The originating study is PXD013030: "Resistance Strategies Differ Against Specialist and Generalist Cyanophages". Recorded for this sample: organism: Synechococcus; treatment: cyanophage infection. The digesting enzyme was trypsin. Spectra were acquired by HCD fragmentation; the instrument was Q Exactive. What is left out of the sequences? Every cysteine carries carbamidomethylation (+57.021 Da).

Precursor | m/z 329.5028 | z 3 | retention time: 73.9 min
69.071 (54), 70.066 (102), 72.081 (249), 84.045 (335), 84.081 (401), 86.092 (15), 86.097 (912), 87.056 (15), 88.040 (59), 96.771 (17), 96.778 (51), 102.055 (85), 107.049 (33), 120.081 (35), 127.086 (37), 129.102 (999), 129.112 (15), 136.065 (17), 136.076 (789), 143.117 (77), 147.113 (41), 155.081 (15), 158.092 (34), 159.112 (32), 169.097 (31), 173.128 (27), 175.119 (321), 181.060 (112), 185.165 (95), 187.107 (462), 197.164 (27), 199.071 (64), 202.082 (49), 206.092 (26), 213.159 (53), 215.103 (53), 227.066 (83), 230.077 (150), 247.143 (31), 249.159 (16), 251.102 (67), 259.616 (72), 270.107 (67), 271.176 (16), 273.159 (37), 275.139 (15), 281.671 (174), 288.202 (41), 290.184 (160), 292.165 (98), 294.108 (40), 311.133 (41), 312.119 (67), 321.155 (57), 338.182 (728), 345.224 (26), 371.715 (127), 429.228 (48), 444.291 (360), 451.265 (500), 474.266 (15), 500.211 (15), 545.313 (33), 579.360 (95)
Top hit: EDYKIYR [99%]
Molecular formula: C45H67N11O14
Monoisotopic mass: 985.4869 Da
Share of listed intensity explained: 57%
Precursor neutral mass: 985.487 Da
Interpreted peaks: {"y(1) +R": 175.119, "y(2) +Y": 338.182, "y(3) +I": 451.265, "y(4) +K": 579.360, "y(4)(2+)": 290.184, "y(5)(2+) +Y": 371.715, "y(6)(2+) +D": 429.228, "y(1)-NH3": 158.092, "y(2)-NH3": 321.155, "y(4)-NH3(2+)": 281.671, "b(2)-H2O": 227.066, "b(4)-H2O(2+)": 259.616, "a(1)": 102.055, "int YK": 292.165, "imm. E-H2O": 84.045, "imm. K-NH3": 84.081, "imm. L/I": 86.097, "imm. D": 88.040, "imm. R": 129.112, "imm. Y": 136.076}